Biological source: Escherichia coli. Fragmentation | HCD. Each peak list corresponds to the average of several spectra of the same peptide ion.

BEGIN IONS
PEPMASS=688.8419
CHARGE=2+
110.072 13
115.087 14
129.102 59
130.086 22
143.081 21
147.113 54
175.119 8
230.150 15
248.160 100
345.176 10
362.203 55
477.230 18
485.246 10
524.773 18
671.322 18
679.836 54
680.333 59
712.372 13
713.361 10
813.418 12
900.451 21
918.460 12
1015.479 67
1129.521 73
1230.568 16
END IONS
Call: AAADRLNTSN[+0.9840]NTK (prob. 85%) or AAADRLNTSNN[+0.9840]TK (prob. 10%)
Too few site-determining ions to place the modification firmly.
Calculated monoisotopic mass: 1375.6692 Da; Bonds covered: 9 of 12; Source protein: Endolytic peptidoglycan transglycosylase RlpA (rlpA, P10100); Organism: Escherichia coli
Matched peaks (best match): {"115.09": "a2", "129.10": "y1-H2O", "130.09": "y1-NH3", "143.08": "b2", "147.11": "y1", "230.15": "y2-H2O", "248.16": "y2", "345.18": "y3-NH3", "362.20": "y3", "477.23": "y4", "485.25": "b5", "524.77": "y9++", "679.84": "precursor-H2O++", "680.33": "precursor-NH3++", "712.37": "b7", "813.42": "b8", "900.45": "b9", "1015.48": "b10", "1129.52": "b11", "1230.57": "b12"}